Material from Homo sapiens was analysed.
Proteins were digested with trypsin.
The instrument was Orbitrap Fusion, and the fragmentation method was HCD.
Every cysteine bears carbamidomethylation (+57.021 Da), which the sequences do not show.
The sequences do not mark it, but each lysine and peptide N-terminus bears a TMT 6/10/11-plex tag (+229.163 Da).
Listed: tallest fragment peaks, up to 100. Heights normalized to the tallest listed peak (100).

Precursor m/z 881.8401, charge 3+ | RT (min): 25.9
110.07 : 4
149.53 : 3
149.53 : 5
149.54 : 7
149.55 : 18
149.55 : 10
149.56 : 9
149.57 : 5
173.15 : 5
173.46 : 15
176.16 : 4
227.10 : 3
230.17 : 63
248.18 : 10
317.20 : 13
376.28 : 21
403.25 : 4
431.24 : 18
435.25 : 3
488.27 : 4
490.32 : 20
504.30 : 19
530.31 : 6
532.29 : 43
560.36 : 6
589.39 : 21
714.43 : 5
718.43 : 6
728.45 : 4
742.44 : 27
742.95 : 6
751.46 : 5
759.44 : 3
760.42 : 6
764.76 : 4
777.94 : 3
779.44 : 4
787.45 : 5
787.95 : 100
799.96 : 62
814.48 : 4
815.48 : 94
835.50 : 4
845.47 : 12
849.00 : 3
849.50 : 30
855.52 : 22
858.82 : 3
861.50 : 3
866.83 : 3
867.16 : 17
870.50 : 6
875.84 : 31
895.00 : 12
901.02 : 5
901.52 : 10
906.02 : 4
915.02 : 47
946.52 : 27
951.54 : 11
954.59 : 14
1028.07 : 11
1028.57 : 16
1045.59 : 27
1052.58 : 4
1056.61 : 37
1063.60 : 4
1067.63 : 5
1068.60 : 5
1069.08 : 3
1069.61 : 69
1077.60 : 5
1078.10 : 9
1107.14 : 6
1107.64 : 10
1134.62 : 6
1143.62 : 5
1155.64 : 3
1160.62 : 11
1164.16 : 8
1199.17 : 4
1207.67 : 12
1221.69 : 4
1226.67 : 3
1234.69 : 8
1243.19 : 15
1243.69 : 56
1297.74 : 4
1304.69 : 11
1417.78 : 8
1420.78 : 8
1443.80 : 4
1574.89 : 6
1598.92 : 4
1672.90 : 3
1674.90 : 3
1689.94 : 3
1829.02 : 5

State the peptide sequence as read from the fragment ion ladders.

Precursor m/z = 881.8401, charge = 3+, neutral mass = 2642.498 Da.

y ions, from the C-terminus, starting at water plus a proton (19.018):
y1 376.28: +357.26 = K(+229.16)
y2 490.32: +114.04 = N
y3 589.39: +99.07 = V
y4 718.43: +129.04 = E
y5 815.48: +97.05 = P
y6 946.52: +131.04 = M
y7 1045.59: +99.07 = V
y8 1160.62: +115.03 = D
y10 1574.89: +414.27 = maybe G + K(+229.16); order not shown
y11 1689.94: +115.05 = D
MH+ minus the last y ion: 953.57 = residues not identified by this step

b series, N-terminal end first, starting from the mass of a proton (1.007):
b1 317.20: +316.19 = S with the terminal +229.16
b2 431.24: +114.04 = N
b3 532.29: +101.05 = T
b5 742.44: +210.15 = maybe L/I + P; order not shown
b6 855.52: +113.08 = L/I
b7 954.59: +99.07 = V
b8 1069.61: +115.02 = D
b 1598.92: +529.31 = residues not identified by this step
b 1829.02: +230.10 = maybe E + T, or M + V; order not shown

Reading, N- to C-terminus: SNT<210.15>LVD<414.27>DVMPEVNK (unresolved stretches are given as masses). L stands for leucine or isoleucine, which have the same mass.

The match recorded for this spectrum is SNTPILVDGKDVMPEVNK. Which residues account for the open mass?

210.15: PI, 210.137 by calculation
414.27: GK(+229.16), 414.279 by calculation
Total: 2642.492 Da calculated, 2642.498 Da from the precursor.

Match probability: 0.99
Fragment ions:
ion	m/z
y10++	787.95
y5	815.48
b8	1069.61
cleaved tag	230.17
b11++	799.96
b13++	915.02
b3	532.29
y15++	1056.61
precursor-H2O+++	875.84
b12++	849.50
y7	1045.59
y6	946.52
b5	742.44
b6	855.52
y3	589.39
y1	376.28
y2	490.32
a3	504.30
b2	431.24
y7-NH3	1028.57
b7	954.59
b1	317.20
y11++	845.47
y12++	895.00
y13++	951.54
b15++	1028.07
y8	1160.62
y16++ 13C	1107.64
b16++ 13C	1078.10
y17++	1164.16
b17++	1134.62
int(DGK)	530.31
y16++	1107.14
y10	1574.89
y4	718.43
b16++	1077.60
b16-H2O++	1068.60
b13	1829.02
a5	714.43
b13-H2O++	906.02
b11	1598.92
y10-NH3++	779.44
a2	403.25
b8-NH3	1052.58
y9++	759.44
b16-NH3++	1069.08
y17-NH3++	1155.64
int(PE)	227.10
y11	1689.94
y11-NH3	1672.90